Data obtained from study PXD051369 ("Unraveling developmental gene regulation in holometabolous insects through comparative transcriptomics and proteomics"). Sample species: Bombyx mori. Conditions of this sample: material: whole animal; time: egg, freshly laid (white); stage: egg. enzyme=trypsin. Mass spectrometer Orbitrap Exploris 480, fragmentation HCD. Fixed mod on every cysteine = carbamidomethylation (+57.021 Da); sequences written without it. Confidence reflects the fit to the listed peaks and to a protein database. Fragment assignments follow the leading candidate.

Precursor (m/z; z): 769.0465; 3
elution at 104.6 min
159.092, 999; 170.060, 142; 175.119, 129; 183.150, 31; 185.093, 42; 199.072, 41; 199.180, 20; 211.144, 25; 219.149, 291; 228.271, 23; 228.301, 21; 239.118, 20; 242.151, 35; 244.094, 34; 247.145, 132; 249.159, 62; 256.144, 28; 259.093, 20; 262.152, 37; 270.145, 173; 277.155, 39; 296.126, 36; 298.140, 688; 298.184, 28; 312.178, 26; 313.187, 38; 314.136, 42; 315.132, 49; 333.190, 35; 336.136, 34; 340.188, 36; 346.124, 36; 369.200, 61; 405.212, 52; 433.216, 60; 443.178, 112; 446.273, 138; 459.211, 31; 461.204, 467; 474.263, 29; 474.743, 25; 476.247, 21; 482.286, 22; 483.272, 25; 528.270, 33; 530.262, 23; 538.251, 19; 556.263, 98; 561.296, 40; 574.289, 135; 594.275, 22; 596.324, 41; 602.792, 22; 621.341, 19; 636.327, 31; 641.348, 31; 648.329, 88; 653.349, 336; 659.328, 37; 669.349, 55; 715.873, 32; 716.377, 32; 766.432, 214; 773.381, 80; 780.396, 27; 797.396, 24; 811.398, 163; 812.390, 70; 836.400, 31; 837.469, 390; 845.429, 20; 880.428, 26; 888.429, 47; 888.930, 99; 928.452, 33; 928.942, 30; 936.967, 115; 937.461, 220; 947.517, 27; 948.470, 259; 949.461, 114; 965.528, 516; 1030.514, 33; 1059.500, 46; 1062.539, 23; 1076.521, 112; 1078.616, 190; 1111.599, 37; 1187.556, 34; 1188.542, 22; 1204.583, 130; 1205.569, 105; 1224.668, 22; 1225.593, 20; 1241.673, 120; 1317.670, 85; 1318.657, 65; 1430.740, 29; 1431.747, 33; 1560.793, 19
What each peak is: 159.092 is Imm-W, 175.119 is y1, 219.149 is a2, 247.145 is b2, 262.152 is y2, 296.126 is internal-PSE-H2O, 314.136 is internal-PSE, 333.190 is y3, 346.124 is internal-SEE, 433.216 is b3, 443.178 is internal-PSEE, 446.273 is y4, 459.211 is internal-SEEL, 556.263 is internal-PSEEL, 561.296 is y5, 594.275 is y10-NH3²⁺, 602.792 is y10²⁺, 648.329 is y6, 659.328 is y11²⁺, 669.349 is internal-PSEELL, 715.873 is y12²⁺, 716.377 is y12²⁺ M+1, 780.396 is y13²⁺, 811.398 is y7, 836.400 is y14-NH3²⁺, 888.429 is y15²⁺, 888.930 is y15²⁺ M+1, 928.452 is y16-NH3²⁺, 936.967 is y16²⁺, 937.461 is y16²⁺ M+1, 948.470 is y8, 1059.500 is y9-NH3, 1076.521 is y9, 1187.556 is y10-NH3, 1204.583 is y10, 1317.670 is y11, 1430.740 is y12, 1431.747 is y12 M+1
Match: FVWPSEELLQQHYSDLASR (near certain)
Mods: none
Theoretical neutral mass: 2304.1175 Da
Error: +0.1 ppm
From protein: Nucleoside diphosphate kinase (100101186, Q1HPI5)
Location: 42-60
Protein's organism: Bombyx mori
Observed mass: 2304.118 Da